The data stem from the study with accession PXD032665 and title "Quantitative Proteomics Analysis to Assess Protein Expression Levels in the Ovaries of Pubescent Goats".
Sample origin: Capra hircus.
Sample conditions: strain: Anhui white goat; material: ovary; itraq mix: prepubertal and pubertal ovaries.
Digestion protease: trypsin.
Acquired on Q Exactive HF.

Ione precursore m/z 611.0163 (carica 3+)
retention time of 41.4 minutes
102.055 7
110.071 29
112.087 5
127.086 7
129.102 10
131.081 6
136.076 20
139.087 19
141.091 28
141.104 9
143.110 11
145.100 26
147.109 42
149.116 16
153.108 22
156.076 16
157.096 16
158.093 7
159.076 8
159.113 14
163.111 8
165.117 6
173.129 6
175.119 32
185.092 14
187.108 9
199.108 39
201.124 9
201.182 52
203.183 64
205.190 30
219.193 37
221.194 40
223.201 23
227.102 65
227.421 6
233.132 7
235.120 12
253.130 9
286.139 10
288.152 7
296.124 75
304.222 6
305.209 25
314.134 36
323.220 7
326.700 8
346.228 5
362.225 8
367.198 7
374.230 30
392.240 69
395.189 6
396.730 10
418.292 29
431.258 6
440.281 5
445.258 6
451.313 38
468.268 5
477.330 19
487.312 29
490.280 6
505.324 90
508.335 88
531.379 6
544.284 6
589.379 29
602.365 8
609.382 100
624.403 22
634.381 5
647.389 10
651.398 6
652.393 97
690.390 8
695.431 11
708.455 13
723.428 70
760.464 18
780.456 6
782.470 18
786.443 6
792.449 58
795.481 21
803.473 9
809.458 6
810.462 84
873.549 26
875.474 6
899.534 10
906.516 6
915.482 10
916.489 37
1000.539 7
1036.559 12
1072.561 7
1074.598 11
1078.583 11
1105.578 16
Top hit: [+304.2054]-SIFASPESVTGK[+304.2054] (secure, 99%)
Modified residues: an iTRAQ 8-plex tag on the N-terminus and an iTRAQ 8-plex tag on K12
Chemical formula: C68[13C]14H135N19[15N]2O25
Calculated mass: 1830.0348 Da
Precursor error: -4.2 ppm
Share of listed intensity explained: 46%
Species: Capra hircus
Order taken from the database: P6-E7
Ion assignments:
y1 +K[+304.2054]	451.313
y2 +G	508.335
y3 +T	609.382
y4 +V	708.455
y5 +S	795.481
b1 +[+304.2054]-S	392.240
b2 +I	505.324
b3 +F	652.393
b4 +A	723.428
b5 +S	810.462
b7 +PE	1036.559
y6-H2O	906.516
b2-H2O	487.312
b3-H2O	634.381
b5-H2O	792.449
b8-H2O	1105.578
a2	477.330
a3	624.403
a4	695.431
a5	782.470
internal-SVT	288.152
internal-SPE-H2O	296.124
internal-SPE	314.134
immonium E	102.055
cleaved tag	305.209